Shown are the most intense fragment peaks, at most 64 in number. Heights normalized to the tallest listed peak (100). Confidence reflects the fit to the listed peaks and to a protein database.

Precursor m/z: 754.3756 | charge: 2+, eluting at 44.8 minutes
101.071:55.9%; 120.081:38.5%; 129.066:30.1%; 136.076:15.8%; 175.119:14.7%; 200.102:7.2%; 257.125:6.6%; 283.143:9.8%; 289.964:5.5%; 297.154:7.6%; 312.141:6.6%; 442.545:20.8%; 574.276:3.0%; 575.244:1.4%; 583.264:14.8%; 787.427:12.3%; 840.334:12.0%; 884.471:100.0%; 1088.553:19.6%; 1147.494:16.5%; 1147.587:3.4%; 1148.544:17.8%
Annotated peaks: 101.071 a2, 120.081 immonium F, 129.066 b2, 136.076 immonium Y, 175.119 y1, 200.102 AQ internal, 257.125 b3, 297.154 PAQ internal, 787.427 y6, 884.471 y7, 1088.553 y9
Interpretation: GAQYGFPAQIYHR, confident, 98%
Mods: none
Formula: C70H98N20O18
Explained intensity: 73%
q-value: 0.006
Stretches of unproven order: G1-A2, G5-F6, A8-H12

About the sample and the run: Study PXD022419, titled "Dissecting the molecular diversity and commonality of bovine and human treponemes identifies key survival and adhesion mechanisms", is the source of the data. Experimental condition: material: cell pellet. The digestion used trypsin. Data were collected on Q Exactive.